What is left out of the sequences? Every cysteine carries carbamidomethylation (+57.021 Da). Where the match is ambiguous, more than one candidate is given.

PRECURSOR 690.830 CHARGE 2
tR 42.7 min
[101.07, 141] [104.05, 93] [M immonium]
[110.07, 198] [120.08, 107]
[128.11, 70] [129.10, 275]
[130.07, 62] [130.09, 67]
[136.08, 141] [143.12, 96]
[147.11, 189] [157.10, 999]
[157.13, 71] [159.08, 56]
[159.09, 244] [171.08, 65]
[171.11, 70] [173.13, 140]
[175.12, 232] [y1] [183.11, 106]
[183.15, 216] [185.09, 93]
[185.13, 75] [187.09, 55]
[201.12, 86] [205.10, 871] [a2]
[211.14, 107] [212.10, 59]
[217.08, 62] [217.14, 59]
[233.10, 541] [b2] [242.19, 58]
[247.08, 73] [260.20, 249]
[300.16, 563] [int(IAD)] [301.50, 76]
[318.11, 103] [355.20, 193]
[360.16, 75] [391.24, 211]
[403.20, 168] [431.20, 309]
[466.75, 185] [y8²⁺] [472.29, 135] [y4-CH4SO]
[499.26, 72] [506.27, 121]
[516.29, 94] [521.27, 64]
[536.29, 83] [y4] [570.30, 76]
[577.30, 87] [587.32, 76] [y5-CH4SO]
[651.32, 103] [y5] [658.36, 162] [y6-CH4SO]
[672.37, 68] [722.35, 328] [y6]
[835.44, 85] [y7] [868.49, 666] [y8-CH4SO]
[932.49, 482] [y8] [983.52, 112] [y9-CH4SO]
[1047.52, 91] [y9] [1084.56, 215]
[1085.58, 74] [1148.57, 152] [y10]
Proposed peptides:
- TMTDPIADM(+15.99)LTR: 99%
Modified residues: oxidation on M9; Elemental formula: C56H97N15O21S2; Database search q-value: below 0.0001; Species: Streptomyces peucetius; Residues the ladder does not order: T1-M2, M9-T11

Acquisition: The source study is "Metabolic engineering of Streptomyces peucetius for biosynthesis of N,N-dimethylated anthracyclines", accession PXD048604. The origin of the sample is Streptomyces peucetius subsp. caesius. The digesting enzyme was trypsin. MS/MS on Q Exactive HF, fragmentation by HCD.